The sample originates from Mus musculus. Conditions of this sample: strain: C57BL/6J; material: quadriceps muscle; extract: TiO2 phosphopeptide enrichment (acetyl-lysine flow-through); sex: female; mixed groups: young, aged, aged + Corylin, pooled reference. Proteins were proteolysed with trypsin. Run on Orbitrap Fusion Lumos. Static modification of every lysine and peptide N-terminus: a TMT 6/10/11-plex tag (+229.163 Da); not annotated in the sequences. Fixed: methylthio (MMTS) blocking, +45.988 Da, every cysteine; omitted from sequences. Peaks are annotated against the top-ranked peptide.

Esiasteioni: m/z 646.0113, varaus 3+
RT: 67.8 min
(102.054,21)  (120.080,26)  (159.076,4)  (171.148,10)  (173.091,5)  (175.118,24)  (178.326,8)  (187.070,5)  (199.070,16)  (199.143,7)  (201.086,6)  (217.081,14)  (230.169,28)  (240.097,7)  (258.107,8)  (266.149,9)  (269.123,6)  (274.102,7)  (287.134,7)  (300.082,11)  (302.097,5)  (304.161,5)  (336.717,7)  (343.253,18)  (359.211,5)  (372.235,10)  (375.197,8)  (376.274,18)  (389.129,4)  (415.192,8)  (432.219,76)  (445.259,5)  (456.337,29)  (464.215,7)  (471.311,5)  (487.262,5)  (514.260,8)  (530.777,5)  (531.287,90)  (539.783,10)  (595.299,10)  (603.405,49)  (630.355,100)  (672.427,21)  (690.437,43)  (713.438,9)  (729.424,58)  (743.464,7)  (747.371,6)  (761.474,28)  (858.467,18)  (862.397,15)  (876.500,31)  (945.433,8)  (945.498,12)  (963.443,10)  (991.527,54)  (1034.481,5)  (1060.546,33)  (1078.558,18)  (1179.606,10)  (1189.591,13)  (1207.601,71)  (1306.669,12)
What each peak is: {"175.118": "y1 +R", "304.161": "y2 +E", "375.197": "y3 +A", "432.219": "y4 +G", "531.287": "y5 +V", "266.149": "y5^2", "630.355": "y6 +V", "729.424": "y7 +V", "858.467": "y8 +E", "945.498": "y9 +S", "343.253": "b1 +L", "456.337": "b2 +L", "603.405": "b3 +F", "690.437": "b4 +S", "761.474": "b5 +A", "876.500": "b6 +D", "991.527": "b7 +D", "1078.558": "b8 +S", "1207.601": "b9 +E", "1306.669": "b10 +V", "287.134": "y2-NH3", "415.192": "y4-NH3", "514.260": "y5-NH3", "672.427": "b4-H2O", "743.464": "b5-H2O", "1189.591": "b9-H2O", "1179.606": "a9", "159.076": "internal SA", "171.148": "internal VV-CO", "173.091": "internal AE-CO", "187.070": "internal AD", "199.070": "internal SE-H2O", "199.143": "internal VV", "201.086": "internal AE", "217.081": "internal SE", "240.097": "internal GAE-H2O", "258.107": "internal GAE", "274.102": "internal SAD", "302.097": "internal ADD", "389.129": "internal SADD", "102.054": "imm. E", "120.080": "imm. F", "230.169": "whole tag"}
Interpretation: LLFSADDSEVVVGAER - 99%
PTMs: only the fixed ones
Molecular formula: C82[13C]4H139N20[15N]O29
Matched intensity: 84%
Residues the ladder does not order: none